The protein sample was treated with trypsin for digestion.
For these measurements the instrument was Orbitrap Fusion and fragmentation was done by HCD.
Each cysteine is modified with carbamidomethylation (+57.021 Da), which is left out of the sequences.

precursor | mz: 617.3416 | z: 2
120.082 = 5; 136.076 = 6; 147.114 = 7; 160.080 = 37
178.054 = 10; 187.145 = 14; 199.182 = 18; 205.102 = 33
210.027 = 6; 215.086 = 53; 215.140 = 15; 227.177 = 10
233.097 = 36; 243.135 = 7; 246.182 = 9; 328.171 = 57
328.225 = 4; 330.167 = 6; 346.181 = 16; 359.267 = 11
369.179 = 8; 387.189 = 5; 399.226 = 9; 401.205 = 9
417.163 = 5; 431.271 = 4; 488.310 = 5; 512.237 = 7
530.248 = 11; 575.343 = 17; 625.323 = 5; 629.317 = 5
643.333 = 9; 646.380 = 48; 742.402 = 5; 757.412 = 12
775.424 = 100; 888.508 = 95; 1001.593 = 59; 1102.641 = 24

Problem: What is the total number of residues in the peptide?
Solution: Residues: 11.

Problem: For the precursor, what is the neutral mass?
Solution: The m/z less the proton mass (1.00728), all multiplied by 2, is 1232.669 Da.

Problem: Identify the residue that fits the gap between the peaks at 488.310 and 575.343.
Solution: gap=87.033; residue=serine (S); residue mass=87.032

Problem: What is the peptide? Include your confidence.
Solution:
  MTLLEASELVK: confident, 99%

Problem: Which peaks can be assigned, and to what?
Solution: y1 = 147.114, y2 = 246.182, y3 = 359.267, y4 = 488.310, y5 = 575.343, y6 = 646.380, y7 = 775.424, y8 = 888.508, y9 = 1001.593, y10 = 1102.641, b2 = 233.097, b3 = 346.181, y7-H2O = 757.412, b2-H2O = 215.086, b3-H2O = 328.171, a2 = 205.102, int(TL-CO) = 187.145, int(LL-CO) = 199.182, int(TL) = 215.140, int(LL) = 227.177, int(LE) = 243.135, int(TLL) = 328.225, int(SEL) = 330.167, int(LEAS) = 401.205, int(EASE) = 417.163

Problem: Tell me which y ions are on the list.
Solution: y1, y2, y3, y4, y5, y6, y7, y8, y9 and y10.

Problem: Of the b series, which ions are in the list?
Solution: b2 and b3.

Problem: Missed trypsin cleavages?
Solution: Missed cleavages: none.